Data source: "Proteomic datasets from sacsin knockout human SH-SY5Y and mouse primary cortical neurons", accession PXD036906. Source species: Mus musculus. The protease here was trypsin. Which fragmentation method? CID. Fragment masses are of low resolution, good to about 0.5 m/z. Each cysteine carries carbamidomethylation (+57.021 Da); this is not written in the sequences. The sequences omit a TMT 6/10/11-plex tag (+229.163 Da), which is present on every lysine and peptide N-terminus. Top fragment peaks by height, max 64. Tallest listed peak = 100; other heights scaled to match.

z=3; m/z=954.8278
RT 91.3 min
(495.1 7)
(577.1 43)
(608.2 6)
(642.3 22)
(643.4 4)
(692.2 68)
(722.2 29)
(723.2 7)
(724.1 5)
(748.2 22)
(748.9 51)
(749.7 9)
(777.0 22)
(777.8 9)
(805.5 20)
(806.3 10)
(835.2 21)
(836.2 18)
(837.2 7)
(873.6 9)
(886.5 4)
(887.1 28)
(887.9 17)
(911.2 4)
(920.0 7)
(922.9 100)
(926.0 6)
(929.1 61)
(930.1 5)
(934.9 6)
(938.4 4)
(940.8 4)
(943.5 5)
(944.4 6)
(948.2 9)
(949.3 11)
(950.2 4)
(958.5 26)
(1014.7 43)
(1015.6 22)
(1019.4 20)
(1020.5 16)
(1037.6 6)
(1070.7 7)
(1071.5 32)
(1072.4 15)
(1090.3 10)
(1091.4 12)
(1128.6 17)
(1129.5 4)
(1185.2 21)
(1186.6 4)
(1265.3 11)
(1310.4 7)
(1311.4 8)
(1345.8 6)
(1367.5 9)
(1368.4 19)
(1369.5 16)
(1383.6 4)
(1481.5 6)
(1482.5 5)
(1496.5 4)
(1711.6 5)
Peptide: AKYESDMVIGGYAALINLCCR (0.99)
Error: -1.0 ppm; Share of listed intensity explained: 58%; Cleavages seen: 14 of 20; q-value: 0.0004; Neutral mass: 2861.462 Da; Residues whose order the peaks leave open: A1-S5, C19-R21
Labelled peaks: 495.1 = y3+, 577.1 = b6++, 608.2 = y4+, 642.3 = b7++, 692.2 = b8++, 722.2 = y5+, 723.2 = y5+ isotope, 748.9 = b9++, 777.0 = b10++, 805.5 = b11++, 835.2 = y6+, 887.1 = b12++, 922.9 = b13++, 948.2 = y7+, 1014.7 = b15++, 1019.4 = y8+, 1020.5 = y8+ isotope, 1037.6 = b5+, 1071.5 = b16++, 1090.3 = y9+, 1128.6 = b17++, 1310.4 = y11+, 1367.5 = y12+